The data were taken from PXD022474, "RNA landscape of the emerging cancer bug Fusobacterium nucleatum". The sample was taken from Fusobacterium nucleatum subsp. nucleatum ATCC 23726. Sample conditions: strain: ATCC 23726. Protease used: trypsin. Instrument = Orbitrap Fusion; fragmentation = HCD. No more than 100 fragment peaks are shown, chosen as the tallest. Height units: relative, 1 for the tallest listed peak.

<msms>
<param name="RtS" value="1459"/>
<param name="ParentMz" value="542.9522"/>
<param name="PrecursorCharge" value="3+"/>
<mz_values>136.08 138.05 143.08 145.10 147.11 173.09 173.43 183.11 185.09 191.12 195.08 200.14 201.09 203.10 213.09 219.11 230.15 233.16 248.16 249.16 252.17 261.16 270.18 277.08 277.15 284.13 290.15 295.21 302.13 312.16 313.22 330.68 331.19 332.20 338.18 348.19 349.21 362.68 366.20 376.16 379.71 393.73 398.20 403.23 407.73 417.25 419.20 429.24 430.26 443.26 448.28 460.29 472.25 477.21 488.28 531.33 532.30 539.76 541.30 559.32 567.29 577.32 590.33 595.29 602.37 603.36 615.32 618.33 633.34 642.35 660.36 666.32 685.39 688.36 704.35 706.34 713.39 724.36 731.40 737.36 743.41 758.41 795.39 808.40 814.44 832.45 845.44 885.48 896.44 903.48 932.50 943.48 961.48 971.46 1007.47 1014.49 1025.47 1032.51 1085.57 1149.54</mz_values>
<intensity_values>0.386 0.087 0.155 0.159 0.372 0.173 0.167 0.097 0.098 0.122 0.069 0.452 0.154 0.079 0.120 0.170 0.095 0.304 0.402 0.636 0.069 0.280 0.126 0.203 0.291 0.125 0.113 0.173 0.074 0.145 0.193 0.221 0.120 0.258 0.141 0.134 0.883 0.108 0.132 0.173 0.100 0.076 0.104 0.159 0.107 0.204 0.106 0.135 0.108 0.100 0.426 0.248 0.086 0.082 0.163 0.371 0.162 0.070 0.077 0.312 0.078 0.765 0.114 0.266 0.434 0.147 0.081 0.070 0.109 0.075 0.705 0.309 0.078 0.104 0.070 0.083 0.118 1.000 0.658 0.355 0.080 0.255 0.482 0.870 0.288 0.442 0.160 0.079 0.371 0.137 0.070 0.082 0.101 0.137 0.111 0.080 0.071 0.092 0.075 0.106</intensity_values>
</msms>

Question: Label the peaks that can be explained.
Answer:
- y1 +K, 147.11
- y2 +T, 248.16
- y3 +T, 349.21
- y4 +V, 448.28
- y5 +E, 577.32
- y6 +M[+15.9949], 724.36
- y6^2, 362.68
- y7 +A, 795.39
- y7^2, 398.20
- y8 +T, 896.44
- y9 +E, 1025.47
- b2 +AK, 200.14
- b3 +L, 313.22
- b4 +F, 460.29
- b5 +A, 531.33
- b6 +A, 602.37
- b7 +E, 731.40
- b7^2, 366.20
- b8 +T, 832.45
- b9 +A, 903.48
- y2-18, 230.15
- y5-18, 559.32
- y6-64, 660.36
- y6-18, 706.34
- y6-64^2, 330.68
- y9-64, 961.48
- y9-18, 1007.47
- y10-18^2, 539.76
- y11-18, 1149.54
- b2-17, 183.11
- b3-18, 295.21
- b4-17, 443.26
- b7-18, 713.39
- b8-18, 814.44
- b8-18^2, 407.73
- b9-18, 885.48
- b10-18, 1032.51
- AA internal, 143.08
- TA-28 internal, 145.10
- TA internal, 173.09
- TT-18 internal, 185.09
- FA-28 internal, 191.12
- AE internal, 201.09
- TT internal, 203.10
- FA internal, 219.11
- LF-28 internal, 233.16
- LF internal, 261.16
- M[+15.9949]E internal, 277.08
- FAA internal, 290.15
- LFA internal, 332.20
- M[+15.9949]EV internal, 376.16
- LFAA internal, 403.23

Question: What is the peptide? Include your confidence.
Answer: AKLFAAETAM[+15.9949]EVTTK
ID confidence: 99%
Other contenders: none in contention
Probably co-isolated: LYAAAGAEYR (2+, m/z 542.78): b2 277.15, y2 338.18, b3 348.19, y5 595.29, b7 618.33, y6 666.32, y7 737.36, y8 808.40